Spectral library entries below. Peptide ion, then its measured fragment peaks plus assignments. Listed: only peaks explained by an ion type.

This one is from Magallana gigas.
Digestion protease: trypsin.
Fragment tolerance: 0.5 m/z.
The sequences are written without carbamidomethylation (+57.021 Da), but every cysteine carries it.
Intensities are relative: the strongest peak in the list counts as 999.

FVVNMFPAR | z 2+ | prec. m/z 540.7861
219.14	329	a(2)
247.19	426	b(2)
343.29	441	y(3)
346.28	131	b(3)
417.88	223	y(7)^2+
443.31	64	b(4)-NH3
460.25	87	b(4)
490.27	828	y(4)
491.27	159	y(4) 13C
532.10	355	parent-H2O^2+
574.27	172	b(5)-NH3
591.32	333	b(5)
592.34	86	b(5) 13C
621.31	280	y(5)
622.39	82	y(5) 13C
721.34	101	b(6)-NH3
735.36	631	y(6)
736.38	169	y(6) 13C
738.28	201	b(6)
807.41	85	a(7)
834.42	999	y(7)
Match confidence: 99%

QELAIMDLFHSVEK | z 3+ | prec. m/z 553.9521
354.26	109	b(3)-NH3
430.48	246	y(7)^2+
462.34	84	y(4)
468.54	121	y(12)^3+
487.94	121	y(8)^2+
537.29	137	b(5)-H2O
538.33	150	b(5)-NH3
548.03	999	parent-H2O^3+
599.33	169	y(5)
600.38	77	y(5) 13C
610.04	591	y(10)^2+
645.61	301	y(11)^2+
702.11	261	y(12)^2+
746.41	128	y(6)
747.45	60	y(6) 13C
783.40	136	b(7)-H2O
784.40	86	b(7)-H2O 13C
Match confidence: 99%